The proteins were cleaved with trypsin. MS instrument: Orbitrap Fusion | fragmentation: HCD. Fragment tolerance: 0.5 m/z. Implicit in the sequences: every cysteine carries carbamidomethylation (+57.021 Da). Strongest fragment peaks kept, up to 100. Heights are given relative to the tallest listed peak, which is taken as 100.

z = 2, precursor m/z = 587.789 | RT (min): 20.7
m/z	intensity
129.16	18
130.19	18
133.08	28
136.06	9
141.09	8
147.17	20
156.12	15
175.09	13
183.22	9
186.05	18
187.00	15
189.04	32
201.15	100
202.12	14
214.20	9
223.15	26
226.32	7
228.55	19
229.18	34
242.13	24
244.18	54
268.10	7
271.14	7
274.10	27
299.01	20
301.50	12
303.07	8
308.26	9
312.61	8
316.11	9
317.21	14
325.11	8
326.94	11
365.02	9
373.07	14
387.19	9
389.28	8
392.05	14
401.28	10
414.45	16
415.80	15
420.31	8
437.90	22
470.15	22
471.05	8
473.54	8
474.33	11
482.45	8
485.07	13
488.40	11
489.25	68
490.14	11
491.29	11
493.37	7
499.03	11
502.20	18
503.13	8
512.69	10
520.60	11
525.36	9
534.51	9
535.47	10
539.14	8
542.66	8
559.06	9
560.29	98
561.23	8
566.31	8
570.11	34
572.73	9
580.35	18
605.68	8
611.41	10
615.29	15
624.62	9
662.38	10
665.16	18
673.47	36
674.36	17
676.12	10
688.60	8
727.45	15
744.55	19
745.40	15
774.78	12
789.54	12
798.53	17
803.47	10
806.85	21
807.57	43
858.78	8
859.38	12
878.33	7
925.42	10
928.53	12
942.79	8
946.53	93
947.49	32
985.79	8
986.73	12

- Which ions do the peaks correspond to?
  y1 175.09, a2 201.15, b2 229.18, y3 303.07, b3 316.11, y5 489.25, y5+i 490.14, b5 502.20, b5+i 503.13, y6 560.29, y6+i 561.23, b6 615.29, y7 673.47, y7+i 674.36, y9 859.38, y10-H2O 928.53, y10 946.53, y10+i 947.49

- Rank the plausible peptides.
  VESGEIAGEGAR (0.99)

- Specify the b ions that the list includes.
  b2, b3, b5 and b6.

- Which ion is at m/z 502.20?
  The ion observed at m/z 502.20 is b5. It represents the first 5 residues (VESGE), charge 1+.

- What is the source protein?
  FAD/NAD(P)-binding domain-containing protein (TK0001_1380, A0A2N9AL48), residues 155 to 166.